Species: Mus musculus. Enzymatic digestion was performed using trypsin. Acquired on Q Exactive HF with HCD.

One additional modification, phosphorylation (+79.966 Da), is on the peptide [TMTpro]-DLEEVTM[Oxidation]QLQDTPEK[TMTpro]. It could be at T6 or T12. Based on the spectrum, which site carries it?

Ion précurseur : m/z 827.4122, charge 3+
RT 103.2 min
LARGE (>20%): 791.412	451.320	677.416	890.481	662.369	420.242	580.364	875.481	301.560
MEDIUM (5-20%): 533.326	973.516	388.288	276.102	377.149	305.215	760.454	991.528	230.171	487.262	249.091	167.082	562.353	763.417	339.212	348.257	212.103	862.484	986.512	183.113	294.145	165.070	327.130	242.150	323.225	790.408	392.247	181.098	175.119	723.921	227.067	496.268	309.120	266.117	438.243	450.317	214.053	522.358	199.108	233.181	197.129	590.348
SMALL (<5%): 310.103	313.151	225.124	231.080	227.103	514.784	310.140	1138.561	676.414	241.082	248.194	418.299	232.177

The peptide is [TMTpro]-DLEEVTM[Oxidation]QLQDT[Phospho]PEK[TMTpro], with the modification on T12. Ion evidence (b6 at 991.528 and b7 at 1138.561) fits T12, not T6.

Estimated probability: 99%
What each peak is:
- int PE-28, 199.108
- int PE, 227.103
- int TM[Oxidation]-18, 231.080
- int QL, 242.150
- int TM[Oxidation], 249.091
- int M[Oxidation]Q, 276.102
- tag ion, 305.215
- y3^2, 339.212
- int TM[Oxidation]Q, 377.149
- a1, 392.247
- b1, 420.242
- y5-98^2, 438.243
- y1, 451.320
- b2, 533.326
- y2-18, 562.353
- y2, 580.364
- b3, 662.369
- y3, 677.416
- y4-98, 760.454
- a4, 763.417
- b4, 791.412
- a5, 862.484
- y5-98, 875.481
- b5, 890.481
- b6-18, 973.516
- b6, 991.528
- b7, 1138.561